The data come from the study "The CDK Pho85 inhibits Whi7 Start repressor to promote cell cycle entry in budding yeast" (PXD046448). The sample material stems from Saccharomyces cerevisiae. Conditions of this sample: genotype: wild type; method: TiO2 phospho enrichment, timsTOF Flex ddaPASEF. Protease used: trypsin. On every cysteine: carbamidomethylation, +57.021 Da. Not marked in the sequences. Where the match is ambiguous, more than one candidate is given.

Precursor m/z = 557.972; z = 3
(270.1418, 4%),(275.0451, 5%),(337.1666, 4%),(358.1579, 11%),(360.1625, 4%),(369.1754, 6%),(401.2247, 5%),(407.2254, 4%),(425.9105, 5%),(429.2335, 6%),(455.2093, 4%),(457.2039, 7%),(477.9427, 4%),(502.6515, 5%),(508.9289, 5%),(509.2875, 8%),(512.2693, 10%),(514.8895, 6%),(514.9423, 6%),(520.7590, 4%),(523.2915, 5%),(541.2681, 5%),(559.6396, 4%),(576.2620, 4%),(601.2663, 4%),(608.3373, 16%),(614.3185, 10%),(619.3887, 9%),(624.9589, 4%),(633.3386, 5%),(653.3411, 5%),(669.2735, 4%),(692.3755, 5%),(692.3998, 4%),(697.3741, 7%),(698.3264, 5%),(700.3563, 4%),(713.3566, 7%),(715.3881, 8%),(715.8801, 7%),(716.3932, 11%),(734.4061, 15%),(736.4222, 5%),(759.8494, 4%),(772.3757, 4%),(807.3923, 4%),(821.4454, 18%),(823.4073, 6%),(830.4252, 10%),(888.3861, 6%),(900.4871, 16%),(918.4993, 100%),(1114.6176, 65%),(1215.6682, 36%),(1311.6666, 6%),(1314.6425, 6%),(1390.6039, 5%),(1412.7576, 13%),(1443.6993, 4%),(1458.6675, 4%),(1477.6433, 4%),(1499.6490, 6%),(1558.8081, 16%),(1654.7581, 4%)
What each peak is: [(358.1579, "b3+"), (509.2875, "y9++"), (608.3373, "y11++"), (619.3887, "y5+"), (715.3881, "y13++"), (821.4454, "y7+"), (900.4871, "y8-H2O+"), (918.4993, "y8+"), (1114.6176, "y10+"), (1215.6682, "y11+"), (1558.8081, "y14+")]
Candidates:
- IEDVTPVPSDSTRKK (prob. 0.99)
Modifications: none; Calculated monoisotopic mass: 1670.8839 Da; Explained intensity: 50%; Bonds covered: 9 of 14; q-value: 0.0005; Measured neutral mass: 1670.894 Da; Stretches of unproven order: S9-D10, S11-K15